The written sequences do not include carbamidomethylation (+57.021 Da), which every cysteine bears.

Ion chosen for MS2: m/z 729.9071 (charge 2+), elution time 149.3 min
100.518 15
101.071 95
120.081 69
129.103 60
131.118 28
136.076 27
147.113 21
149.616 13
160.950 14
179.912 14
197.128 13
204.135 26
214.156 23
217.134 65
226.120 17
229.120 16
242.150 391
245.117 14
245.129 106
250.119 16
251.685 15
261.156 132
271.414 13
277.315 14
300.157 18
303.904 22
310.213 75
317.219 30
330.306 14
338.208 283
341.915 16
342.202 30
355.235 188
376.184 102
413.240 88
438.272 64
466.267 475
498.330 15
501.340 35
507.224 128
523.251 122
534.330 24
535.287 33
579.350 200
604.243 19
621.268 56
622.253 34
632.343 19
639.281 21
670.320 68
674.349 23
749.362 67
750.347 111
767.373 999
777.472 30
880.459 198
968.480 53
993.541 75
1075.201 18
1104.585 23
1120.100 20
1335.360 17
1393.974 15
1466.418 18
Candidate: [-17.0265]-QILQLIPFFDNK (prob. 0.99)
Mods: cyclisation to pyroglutamate on the N-terminus
Protein's organism: Homo sapiens
Order not fixed by the main ion series: Q1-L3
Assigned peaks: 101.071: Q immonium | 120.081: F immonium | 129.103: y1-18 | 147.113: y1 | 197.128: a2 | 214.156: LQ-28 internal | 217.134: PF-28 internal | 242.150: LQ internal | 245.129: PF internal | 261.156: y2 | 310.213: a3 | 338.208: b3 | 355.235: ILQ internal | 376.184: y3 | 438.272: a4 | 466.267: b4 | 507.224: PFFD internal | 523.251: y4 | 579.350: b5 | 621.268: PFFDN internal | 670.320: y5 | 749.362: y6-18 | 750.347: y6-17 | 767.373: y6 | 880.459: y7 | 993.541: y8

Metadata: organism=Homo sapiens. Fragmentation = HCD.